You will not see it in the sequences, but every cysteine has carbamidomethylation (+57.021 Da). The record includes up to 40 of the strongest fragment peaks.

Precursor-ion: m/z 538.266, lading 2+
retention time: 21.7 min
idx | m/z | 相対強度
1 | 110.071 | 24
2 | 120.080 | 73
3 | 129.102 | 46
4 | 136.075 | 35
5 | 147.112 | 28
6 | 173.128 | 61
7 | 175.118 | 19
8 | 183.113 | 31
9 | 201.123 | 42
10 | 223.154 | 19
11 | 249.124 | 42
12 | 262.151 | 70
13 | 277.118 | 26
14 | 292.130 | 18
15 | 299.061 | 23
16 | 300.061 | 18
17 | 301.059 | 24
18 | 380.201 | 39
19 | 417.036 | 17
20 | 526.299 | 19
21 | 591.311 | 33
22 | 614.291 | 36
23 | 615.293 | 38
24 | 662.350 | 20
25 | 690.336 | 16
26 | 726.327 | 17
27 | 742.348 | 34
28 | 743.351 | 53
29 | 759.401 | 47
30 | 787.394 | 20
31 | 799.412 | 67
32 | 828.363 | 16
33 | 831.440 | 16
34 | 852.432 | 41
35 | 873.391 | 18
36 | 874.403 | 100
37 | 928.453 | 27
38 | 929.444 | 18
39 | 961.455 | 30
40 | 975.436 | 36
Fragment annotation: y_1 = 147.112, y_4 = 526.299, y_6 = 799.412, y_7 = 928.453, b_2 = 277.118, y_1-H2O = 129.102, a_2 = 249.124, imm. H = 110.071, imm. F = 120.080
What it could be:
1. FECLHELK - 0.95
Chemical formula: C48H74N12O14S
Explained intensity: 26%
Cleavages seen: 4 of 7
Residues the ladder does not order: C3-L4, H5-L7

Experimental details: Protease for the digest: trypsin. Spectra were recorded on LTQ Orbitrap using HCD fragmentation.